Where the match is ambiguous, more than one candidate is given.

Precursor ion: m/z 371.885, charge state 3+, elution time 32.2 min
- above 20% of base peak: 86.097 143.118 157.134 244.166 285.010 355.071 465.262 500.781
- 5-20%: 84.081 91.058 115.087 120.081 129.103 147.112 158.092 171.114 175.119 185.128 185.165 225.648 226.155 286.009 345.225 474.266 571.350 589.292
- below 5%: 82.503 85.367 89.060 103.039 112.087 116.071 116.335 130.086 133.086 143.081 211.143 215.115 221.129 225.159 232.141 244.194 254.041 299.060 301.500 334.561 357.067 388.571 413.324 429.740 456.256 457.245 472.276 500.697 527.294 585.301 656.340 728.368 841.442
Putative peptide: LAALRDELGR, very strong, 99%
Modified residues: none
Calculated monoisotopic mass: 1112.6302 Da
Cleavages seen: 8 of 9
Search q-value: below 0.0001
Observed mass: 1112.633 Da
Order taken from the database: L4-R5
Fragment annotation: 86.097 -> imm(L/I), 112.087 -> imm(R-NH3), 115.087 -> internal AA-CO, 143.081 -> internal AA, 143.118 -> internal LG-CO, 157.134 -> a2, 158.092 -> y1-NH3, 171.114 -> internal LG, 175.119 -> y1, 185.128 -> b2, 215.115 -> y2-NH3, 232.141 -> y2, 345.225 -> y3, 429.740 -> y7++, 456.256 -> y4-H2O, 457.245 -> y4-NH3, 465.262 -> y8++, 474.266 -> y4, 500.781 -> y9++, 589.292 -> y5, 728.368 -> y6-NH3, 841.442 -> y7-NH3

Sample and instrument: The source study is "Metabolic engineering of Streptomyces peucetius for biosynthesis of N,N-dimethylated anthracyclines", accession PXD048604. Species sampled: Streptomyces peucetius subsp. caesius. The proteins had been digested by trypsin. Fragmentation by HCD; spectra measured on Q Exactive HF.